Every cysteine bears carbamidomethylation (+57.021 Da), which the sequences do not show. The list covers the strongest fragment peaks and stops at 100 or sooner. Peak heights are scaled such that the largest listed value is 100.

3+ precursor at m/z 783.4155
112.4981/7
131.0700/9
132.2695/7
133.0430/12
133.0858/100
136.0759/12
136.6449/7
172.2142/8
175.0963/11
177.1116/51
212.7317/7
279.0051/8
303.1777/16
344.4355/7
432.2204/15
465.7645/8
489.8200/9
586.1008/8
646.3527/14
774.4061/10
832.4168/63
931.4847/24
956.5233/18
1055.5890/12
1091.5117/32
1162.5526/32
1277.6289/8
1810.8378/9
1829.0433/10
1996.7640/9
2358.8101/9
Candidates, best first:
  VAYALAQGLSVIACVGETLEQR: good
Modifications: only the fixed ones
Molecular formula: C102H170N28O33S
Precursor mass error: +1.7 ppm
Matched intensity: 45%
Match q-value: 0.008
Neutral mass: 2347.225 Da
Marked peaks:
133.0430,imm C(cam)
136.0759,imm Y
303.1777,y2
432.2204,y3
646.3527,y5
832.4168,y7
931.4847,y8
956.5233,b10-18
1055.5890,b11-18
1091.5117,y9
1162.5526,y10

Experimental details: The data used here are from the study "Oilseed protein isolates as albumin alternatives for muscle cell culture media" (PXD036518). Conditions of this sample: organism: Brassica napus; material: rapeseed protein isolate; extract: alkaline extraction, acid precipitation, soluble at pH 7.2, ultrafiltration 3 kDa. Proteins were digested with trypsin. For these measurements the instrument was Orbitrap Exploris 480 and fragmentation was done by HCD.